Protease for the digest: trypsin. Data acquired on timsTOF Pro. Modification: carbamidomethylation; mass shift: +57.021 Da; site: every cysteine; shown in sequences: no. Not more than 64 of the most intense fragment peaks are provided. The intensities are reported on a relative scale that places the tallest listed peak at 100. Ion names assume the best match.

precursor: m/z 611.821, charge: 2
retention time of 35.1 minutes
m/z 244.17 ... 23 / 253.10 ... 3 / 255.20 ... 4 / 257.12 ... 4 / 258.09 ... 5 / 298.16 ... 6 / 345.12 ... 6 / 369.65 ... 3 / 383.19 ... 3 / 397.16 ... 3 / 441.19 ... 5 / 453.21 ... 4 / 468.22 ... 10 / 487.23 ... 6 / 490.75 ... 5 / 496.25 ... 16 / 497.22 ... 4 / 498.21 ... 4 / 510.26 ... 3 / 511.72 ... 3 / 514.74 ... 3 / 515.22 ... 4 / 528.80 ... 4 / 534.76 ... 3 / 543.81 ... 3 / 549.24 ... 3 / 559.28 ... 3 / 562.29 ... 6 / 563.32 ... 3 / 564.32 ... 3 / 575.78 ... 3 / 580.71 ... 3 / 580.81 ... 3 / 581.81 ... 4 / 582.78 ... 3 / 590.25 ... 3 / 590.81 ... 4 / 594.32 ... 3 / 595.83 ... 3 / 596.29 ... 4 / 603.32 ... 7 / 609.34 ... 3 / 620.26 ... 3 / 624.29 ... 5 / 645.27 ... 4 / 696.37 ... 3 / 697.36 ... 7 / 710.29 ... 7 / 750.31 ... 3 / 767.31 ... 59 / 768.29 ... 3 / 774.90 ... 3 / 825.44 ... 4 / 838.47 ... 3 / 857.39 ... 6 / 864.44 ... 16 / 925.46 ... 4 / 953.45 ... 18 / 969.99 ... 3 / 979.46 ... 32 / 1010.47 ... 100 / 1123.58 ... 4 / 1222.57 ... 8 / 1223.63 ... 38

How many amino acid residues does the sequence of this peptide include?
Its length is 11 residues.

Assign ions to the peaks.
244.17,y2
496.25,y4
609.34,y5
696.37,y6
953.45,y8
1010.47,y9
562.29,y10++
864.44,b8
979.46,b9
468.22,y8-H2O++
497.22,y9-NH3++
596.29,b6-H2O
258.09,int(PC)
453.21,int(SIHD)
498.21,int(CSIH)
710.29,int(PCSIHD)

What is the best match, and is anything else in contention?
#1 VIGPCSIHDPK 90%

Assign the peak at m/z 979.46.
It is b9 at m/z 979.46: the first 9 residues (VIGPCSIHD), charge 1+.